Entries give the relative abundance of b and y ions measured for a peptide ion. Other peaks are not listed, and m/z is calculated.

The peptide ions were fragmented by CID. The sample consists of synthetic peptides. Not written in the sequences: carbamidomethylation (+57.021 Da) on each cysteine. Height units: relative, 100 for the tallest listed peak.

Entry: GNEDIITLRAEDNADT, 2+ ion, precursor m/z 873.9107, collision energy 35
301.114 3 b3
416.141 9 b4
420.173 2 y4
529.225 13 b5
535.199 5 y5
606.815 3 b11^2
642.309 17 b6
664.242 7 y6
721.350 8 b13^2
735.279 15 y7
743.357 8 b7
756.868 46 b14^2
788.378 4 y14^2
814.382 100 b15^2
845.400 5 y15^2
856.441 47 b8
891.380 39 y8
1004.464 15 y9
1012.542 31 b9
1083.579 18 b10
1105.512 50 y10
1212.622 45 b11
1218.596 29 y11
1327.649 19 b12
1331.680 5 y12
1441.692 8 b13
1446.707 3 y13
1512.729 6 b14

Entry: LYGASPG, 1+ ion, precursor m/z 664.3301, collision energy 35
260.124 10 y3
277.155 2 b2
334.176 4 b3
388.183 3 y5
405.213 4 b4
492.245 100 b5
551.246 1 y6
589.298 5 b6

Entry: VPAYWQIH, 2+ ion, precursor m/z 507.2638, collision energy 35
156.077 3 y1
197.128 4 b2
268.166 2 b3
269.161 2 y2
397.219 2 y3
409.203 1 y6^2
431.229 3 b4
457.730 100 y7^2
583.299 11 y4
617.308 1 b5
745.367 1 b6
746.362 8 y5
817.399 15 y6
858.451 5 b7
914.452 4 y7

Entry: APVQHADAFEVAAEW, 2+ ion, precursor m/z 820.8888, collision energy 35
334.140 4 y2
405.177 3 y3
476.214 8 y4
533.283 6 b5
575.282 5 y5
583.285 13 b11^2
604.320 8 b6
618.804 31 b12^2
654.323 31 b13^2
704.325 14 y6
719.347 100 b7
785.370 1 y14^2
790.384 7 b8
851.393 2 y7
922.430 1 y8
937.453 12 b9
1066.495 16 b10
1165.564 36 b11
1236.601 22 b12
1307.638 31 b13
1436.680 3 b14

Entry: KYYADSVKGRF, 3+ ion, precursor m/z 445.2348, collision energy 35
254.156 3 y4^2
303.690 1 y5^2
347.206 34 y6^2
379.209 8 y3
404.719 2 y7^2
507.304 8 y4
521.769 23 y9^2
584.809 1 b10^2
603.301 100 y10^2
641.293 6 b5
693.404 2 y6
879.468 1 y8

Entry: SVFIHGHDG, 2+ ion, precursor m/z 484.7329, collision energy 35
187.108 13 b2
191.066 4 y2
261.606 9 y5^2
318.148 3 y6^2
328.125 6 y3
334.176 21 b3
385.147 18 y4
389.703 7 b7^2
391.683 100 y7^2
441.217 6 y8^2
447.260 22 b4
522.206 42 y5
584.319 10 b5
635.290 23 y6
641.341 2 b6
778.399 7 b7
782.358 47 y7